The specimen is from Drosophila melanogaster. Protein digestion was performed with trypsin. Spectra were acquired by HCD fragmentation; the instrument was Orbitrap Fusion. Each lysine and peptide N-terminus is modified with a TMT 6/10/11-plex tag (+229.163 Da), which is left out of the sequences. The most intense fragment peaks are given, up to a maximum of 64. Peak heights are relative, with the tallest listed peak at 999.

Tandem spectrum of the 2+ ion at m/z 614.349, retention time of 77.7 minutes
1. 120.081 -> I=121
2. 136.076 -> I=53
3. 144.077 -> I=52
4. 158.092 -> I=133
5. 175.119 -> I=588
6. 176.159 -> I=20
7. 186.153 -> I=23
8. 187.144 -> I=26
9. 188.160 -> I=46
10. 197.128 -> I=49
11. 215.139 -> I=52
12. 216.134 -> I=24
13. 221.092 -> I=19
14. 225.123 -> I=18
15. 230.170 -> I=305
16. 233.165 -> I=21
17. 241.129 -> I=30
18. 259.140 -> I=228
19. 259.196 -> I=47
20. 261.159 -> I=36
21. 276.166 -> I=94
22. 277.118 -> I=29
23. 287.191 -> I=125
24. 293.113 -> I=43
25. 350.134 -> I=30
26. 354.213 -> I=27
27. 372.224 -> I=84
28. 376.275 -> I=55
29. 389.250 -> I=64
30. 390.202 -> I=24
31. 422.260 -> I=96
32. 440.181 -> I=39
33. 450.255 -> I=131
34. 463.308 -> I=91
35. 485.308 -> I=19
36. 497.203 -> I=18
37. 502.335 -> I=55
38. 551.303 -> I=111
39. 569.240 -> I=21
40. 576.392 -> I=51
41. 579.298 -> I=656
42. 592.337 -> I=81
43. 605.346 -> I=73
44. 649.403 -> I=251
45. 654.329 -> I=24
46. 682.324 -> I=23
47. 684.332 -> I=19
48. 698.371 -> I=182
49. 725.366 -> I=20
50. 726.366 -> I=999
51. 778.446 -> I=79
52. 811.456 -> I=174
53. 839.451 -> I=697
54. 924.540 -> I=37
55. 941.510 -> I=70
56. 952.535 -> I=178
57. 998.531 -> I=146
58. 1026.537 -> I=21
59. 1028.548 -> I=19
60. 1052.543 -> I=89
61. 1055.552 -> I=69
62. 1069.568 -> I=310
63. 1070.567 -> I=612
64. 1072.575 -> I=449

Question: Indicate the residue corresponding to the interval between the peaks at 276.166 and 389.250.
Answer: The peaks are 113.084 apart, matching leucine or isoleucine (L/I) with residue mass 113.084.

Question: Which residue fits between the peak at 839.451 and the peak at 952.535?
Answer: Gap of 113.084 observed, consistent with residue mass 113.084 for leucine or isoleucine (L/I).

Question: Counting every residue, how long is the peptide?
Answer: 8 residues long.

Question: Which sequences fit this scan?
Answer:
#1 GYEFLLTR	very strong

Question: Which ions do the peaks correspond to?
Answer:
immonium F	120.081
immonium Y	136.076
y1-17	158.092
y1	175.119
LT-28 internal	187.144
LT-18 internal	197.128
LT internal	215.139
whole tag	230.170
FL-28 internal	233.165
y2-17	259.140
a1	259.196
FL internal	261.159
y2	276.166
EF internal	277.118
b1	287.191
YE internal	293.113
y3-17	372.224
y3	389.250
EFL internal	390.202
a2	422.260
YEF internal	440.181
b2	450.255
y4-17	485.308
y4	502.335
a3	551.303
b3	579.298
prec-18^2	605.346
y5	649.403
a4	698.371
b4	726.366
y6	778.446
a5	811.456
b5	839.451
a6	924.540
y7	941.510
b6	952.535

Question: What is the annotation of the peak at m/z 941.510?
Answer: m/z 941.510: y7, the last 7 residues (YEFLLTR), charge 1+.

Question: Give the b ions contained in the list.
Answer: b1, b2, b3, b4, b5 and b6.

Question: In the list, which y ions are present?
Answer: y1, y2, y3, y4, y5, y6 and y7.

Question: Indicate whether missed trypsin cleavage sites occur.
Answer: No, none.